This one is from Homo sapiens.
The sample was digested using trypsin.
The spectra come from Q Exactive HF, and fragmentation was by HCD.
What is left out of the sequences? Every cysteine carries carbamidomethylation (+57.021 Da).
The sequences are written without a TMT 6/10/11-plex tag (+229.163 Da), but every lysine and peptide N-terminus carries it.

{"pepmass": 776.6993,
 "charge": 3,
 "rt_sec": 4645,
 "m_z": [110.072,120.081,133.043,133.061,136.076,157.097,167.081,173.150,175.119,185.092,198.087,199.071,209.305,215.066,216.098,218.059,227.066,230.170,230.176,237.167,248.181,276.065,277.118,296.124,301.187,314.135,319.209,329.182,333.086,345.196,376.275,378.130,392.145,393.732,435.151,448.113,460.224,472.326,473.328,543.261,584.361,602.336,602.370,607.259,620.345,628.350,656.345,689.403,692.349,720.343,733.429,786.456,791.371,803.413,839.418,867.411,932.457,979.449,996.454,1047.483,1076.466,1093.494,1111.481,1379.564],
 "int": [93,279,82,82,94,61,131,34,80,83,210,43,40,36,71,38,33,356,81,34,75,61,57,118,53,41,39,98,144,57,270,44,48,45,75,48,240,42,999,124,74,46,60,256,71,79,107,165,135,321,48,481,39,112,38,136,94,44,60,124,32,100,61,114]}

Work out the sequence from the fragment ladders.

Precursor: m/z 776.6993; charge: 3+; neutral mass: 2327.076 Da.

Take water plus a proton (19.018) as the start and read the y series from the C-terminus:
y1 376.275: +357.257 = K(+229.16)
y2 473.328: +97.053 = P
y3 602.370: +129.042 = E
y4 689.403: +87.033 = S
y5 786.456: +97.053 = P
MH+ exceeds the last y ion by 1541.63, corresponding to an unassigned stretch

Take a proton (1.007) as the start and read the b series from the N-terminus:
b1 345.196: +344.189 = D with the terminal +229.16
b2 460.224: +115.028 = D
b3 607.259: +147.035 = M(+15.99)
b4 720.343: +113.084 = L/I
b5 867.411: +147.068 = F
b6 996.454: +129.043 = E
b7 1111.481: +115.027 = D

Across the two ladders, b 1111.481 to the complement of y 786.456: 431.15 = an unassigned stretch

So far the sequence reads DDM(+15.99)LFED[431.15]PSEPK, with masses in place of the unread parts. Read L as L or I.

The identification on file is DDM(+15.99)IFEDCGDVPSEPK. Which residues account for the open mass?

C(+57.02)GDV weighs 431.147, for the gap of 431.15.
Peptide mass: 2327.070 Da (calculated).

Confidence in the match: 99%
Peak annotations: y1 = 376.275, y2 = 473.328, y2++ = 237.167, y3 = 602.370, y4 = 689.403, y5 = 786.456, y5++ = 393.732, b1 = 345.196, b2 = 460.224, b3 = 607.259, b4 = 720.343, b5 = 867.411, b6 = 996.454, b7 = 1111.481, y3-H2O = 584.361, b3-CH4SO = 543.261, b4-CH4SO = 656.345, b5-CH4SO = 803.413, b6-CH4SO = 932.457, b7-CH4SO = 1047.483, b10-CH4SO = 1379.564, a4 = 692.349, a5 = 839.418, internal PS-CO = 157.097, internal PS-H2O = 167.081, internal PS = 185.092, internal CG = 218.059, internal DC = 276.065, internal FE = 277.118, internal PSE-H2O = 296.124, internal PSE = 314.135, internal DCG = 333.086, internal FED = 392.145, internal DCGD = 448.113, F immonium = 120.081, C(cam) immonium = 133.043, intact tag = 230.170